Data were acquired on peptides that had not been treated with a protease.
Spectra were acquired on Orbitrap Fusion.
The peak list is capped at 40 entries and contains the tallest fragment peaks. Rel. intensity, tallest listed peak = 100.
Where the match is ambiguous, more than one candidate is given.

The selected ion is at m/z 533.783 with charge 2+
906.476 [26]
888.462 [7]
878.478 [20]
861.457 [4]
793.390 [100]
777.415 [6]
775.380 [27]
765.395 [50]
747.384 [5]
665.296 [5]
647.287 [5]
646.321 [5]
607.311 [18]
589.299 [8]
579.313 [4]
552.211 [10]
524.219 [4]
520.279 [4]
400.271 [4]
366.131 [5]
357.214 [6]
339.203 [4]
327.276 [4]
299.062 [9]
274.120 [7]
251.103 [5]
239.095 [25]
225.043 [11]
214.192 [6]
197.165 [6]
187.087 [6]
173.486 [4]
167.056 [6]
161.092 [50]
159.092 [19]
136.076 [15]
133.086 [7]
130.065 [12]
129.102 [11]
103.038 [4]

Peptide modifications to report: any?
No modification to report.

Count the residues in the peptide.
Its length is 9 residues.

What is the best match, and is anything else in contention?
KIDYSWIAA - 99%

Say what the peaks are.
136.08 immonium Y; 159.09 immonium W; 161.09 y2; 214.19 a2; 251.10 YS internal; 274.12 SW internal; 339.20 b3-H2O; 357.21 b3; 366.13 DYS internal; 520.28 b4; 552.21 DYSW internal; 579.31 a5; 589.30 b5-H2O; 607.31 b5; 765.40 a6; 775.38 b6-H2O; 793.39 b6; 878.48 a7; 888.46 b7-H2O; 906.48 b7

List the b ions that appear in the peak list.
b3, b4, b5, b6 and b7.

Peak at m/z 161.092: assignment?
That peak, m/z 161.092, is y2: the last 2 residues (AA), charge 1+.